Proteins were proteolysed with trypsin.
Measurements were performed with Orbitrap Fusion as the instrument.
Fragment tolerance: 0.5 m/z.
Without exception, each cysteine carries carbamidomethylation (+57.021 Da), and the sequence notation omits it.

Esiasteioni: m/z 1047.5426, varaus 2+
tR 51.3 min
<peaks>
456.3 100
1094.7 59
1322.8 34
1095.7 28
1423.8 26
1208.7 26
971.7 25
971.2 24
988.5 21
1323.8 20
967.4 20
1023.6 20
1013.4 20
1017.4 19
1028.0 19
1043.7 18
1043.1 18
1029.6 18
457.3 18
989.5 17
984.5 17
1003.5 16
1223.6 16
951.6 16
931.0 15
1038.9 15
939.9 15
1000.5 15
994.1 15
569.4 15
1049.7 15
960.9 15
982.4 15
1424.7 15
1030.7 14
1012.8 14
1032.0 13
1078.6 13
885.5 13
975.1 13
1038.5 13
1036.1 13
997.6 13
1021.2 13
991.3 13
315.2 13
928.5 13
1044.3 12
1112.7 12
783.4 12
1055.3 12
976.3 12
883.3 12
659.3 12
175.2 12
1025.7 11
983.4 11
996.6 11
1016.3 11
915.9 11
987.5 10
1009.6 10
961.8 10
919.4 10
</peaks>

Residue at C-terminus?
Arginine (R).

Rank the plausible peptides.
ADEDLDLNNPDVTLIPALR (0.99)

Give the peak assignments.
456.3 = y4+ | 1094.7 = y10+ | 1322.8 = y12+ | 1095.7 = y10+ iso1 | 1208.7 = y11+ | 1323.8 = y12+ iso1 | 457.3 = y4+ iso1 | 1000.5 = b9+ | 569.4 = y5+ | 982.4 = b9-H2O+ | 1038.5 = precursor-H2O++ | 997.6 = y9+ | 783.4 = y7+ | 659.3 = b6+ | 175.2 = y1+

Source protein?
Uncharacterized protein (Nmar_1547, A9A4Y9), residues 489 to 507.